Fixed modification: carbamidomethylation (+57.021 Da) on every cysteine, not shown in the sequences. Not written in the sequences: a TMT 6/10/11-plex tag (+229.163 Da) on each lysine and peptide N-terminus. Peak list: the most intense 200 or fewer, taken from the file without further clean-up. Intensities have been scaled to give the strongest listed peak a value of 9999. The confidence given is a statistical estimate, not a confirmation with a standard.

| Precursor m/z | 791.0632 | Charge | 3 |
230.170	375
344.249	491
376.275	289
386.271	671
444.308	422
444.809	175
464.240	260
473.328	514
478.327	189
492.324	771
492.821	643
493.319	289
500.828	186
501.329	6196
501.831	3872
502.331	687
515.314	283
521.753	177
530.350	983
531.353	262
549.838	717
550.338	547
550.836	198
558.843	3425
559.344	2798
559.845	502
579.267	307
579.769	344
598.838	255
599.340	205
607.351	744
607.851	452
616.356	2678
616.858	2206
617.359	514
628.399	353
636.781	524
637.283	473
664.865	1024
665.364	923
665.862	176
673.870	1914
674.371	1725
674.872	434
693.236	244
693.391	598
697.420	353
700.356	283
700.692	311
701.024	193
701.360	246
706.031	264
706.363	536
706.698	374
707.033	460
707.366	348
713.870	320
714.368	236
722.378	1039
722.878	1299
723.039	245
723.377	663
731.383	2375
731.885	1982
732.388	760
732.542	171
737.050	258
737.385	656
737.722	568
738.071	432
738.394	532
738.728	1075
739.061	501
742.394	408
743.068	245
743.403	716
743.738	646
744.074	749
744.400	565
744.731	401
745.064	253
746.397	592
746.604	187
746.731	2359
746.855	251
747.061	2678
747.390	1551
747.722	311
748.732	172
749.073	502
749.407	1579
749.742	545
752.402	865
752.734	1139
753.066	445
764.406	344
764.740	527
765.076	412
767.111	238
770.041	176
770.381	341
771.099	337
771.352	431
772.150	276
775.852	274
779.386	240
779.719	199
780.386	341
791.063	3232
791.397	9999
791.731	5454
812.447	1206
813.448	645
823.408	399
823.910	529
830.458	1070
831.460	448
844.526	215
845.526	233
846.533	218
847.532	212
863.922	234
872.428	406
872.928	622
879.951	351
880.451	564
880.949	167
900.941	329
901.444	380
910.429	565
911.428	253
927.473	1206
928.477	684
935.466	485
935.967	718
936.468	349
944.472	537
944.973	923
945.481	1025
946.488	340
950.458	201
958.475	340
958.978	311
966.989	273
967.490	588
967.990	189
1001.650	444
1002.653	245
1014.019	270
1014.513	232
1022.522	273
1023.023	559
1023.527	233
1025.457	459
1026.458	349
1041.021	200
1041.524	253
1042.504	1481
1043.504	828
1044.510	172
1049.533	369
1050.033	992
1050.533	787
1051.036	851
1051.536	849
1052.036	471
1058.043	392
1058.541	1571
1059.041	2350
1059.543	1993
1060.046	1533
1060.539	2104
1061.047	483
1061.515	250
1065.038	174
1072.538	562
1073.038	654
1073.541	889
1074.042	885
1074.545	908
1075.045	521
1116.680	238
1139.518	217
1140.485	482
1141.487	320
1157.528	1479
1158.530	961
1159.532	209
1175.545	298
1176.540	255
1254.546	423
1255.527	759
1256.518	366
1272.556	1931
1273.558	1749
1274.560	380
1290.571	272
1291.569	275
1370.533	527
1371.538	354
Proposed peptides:
1. REIS[Phospho]DDDDDNKGPK - 99%
Modified residues: phosphorylation on S4
Mass error: +0.2 ppm
Intensity explained: 48%
Source protein: Uncharacterized protein (PF3D7_1419600, Q8ILQ4)
Organism: Plasmodium falciparum
Neutral mass: 2370.168 Da
Order not shown by the fragments: S4-D5
Labelled peaks: y5++ (501.329), y5++ 13C (501.831), y6++ (558.843), precursor+++ (791.063), y6++ 13C (559.344), y7++ (616.356), y9++ (731.383), y7++ 13C (616.858), y9++ 13C (731.885), b9-H3PO4+ (1272.556), y8++ (673.870), b9-H3PO4+ 13C (1273.558), y8++ 13C (674.371), b7-H3PO4+ (1042.504), b8-H3PO4+ (1157.528), y9-H2O++ 13C (722.878), b5-H3PO4+ (812.447), b6-H3PO4+ (927.473), y9-H2O++ (722.378), y13-H3PO4++ 13C2 (945.481), y8-H2O++ (664.865), y3+ (530.350), b8-H3PO4+ 13C (1158.530), y13-H3PO4++ 13C (944.973), y8-H2O++ 13C (665.364), b7-H3PO4+ 13C (1043.504), y9++ 13C2 (732.388), y7-H2O++ (607.351), y6-H2O++ (549.838), y5++ 13C2 (502.331), b6-H3PO4+ 13C (928.477), b1+ (386.271), y9-H2O++ 13C2 (723.377), b5-H3PO4+ 13C (813.448), b11-H3PO4++ 13C (872.928), b5+ (910.429), y12-H3PO4++ 13C (880.451), y6-H2O++ 13C (550.338), y13-H3PO4++ (944.472), y11-H3PO4++ 13C (823.910), b9+ (1370.533), b9-H3PO4++ (636.781), y7++ 13C2 (617.359), y2+ (473.328), y6++ 13C2 (559.845), b7+ (1140.485), b9-H3PO4++ 13C (637.283), b6+ (1025.457), y7-H2O++ 13C (607.851), y5+ (1001.650), y8++ 13C2 (674.872), y4++ (444.308), b11-H3PO4++ (872.428), y11-H3PO4++ (823.408), b9-H3PO4+ 13C2 (1274.560), b12-H3PO4++ 13C (901.444), intact tag (230.170), b9+ 13C (1371.538), b3+ (628.399), b4-H3PO4+ (697.420), y12-H3PO4++ (879.951), b6+ 13C (1026.458), b8-H3PO4++ 13C (579.769), y10-NH3++ (780.386), b12-H3PO4++ (900.941), b7+ 13C (1141.487), b8-H3PO4++ (579.267), y1+ (376.275), b2+ (515.314), y3+ 13C (531.353), b6-H3PO4++ (464.240), b5+ 13C (911.428), y5+ 13C (1002.653), y6+ (1116.680), b8-H3PO4+ 13C2 (1159.532), y6-H2O++ 13C2 (550.836), b7-H3PO4++ (521.753), y8-H2O++ 13C2 (665.862), y4++ 13C (444.809), b7-H3PO4+ 13C2 (1044.510), y12-H3PO4++ 13C2 (880.949)

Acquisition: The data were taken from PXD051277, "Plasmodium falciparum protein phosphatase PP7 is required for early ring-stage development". The sample was sourced from Plasmodium falciparum 3D7. Experimental condition: strain: 3D7 DiCre PP7-HA:loxP; material: schizonts (saponin-lysed parasite pellet); medium: RPMI 1640 with Albumax II in human erythrocytes; extract: SMOAC phosphopeptide enrichment, basic reversed-phase fractionation; tmt channels: vehicle (DMSO) vs rapamycin-induced PP7 disruption, 5 each; fraction: fraction 4. The digest was prepared with trypsin. Peptides were fragmented with CID and the spectra were recorded on Orbitrap Eclipse.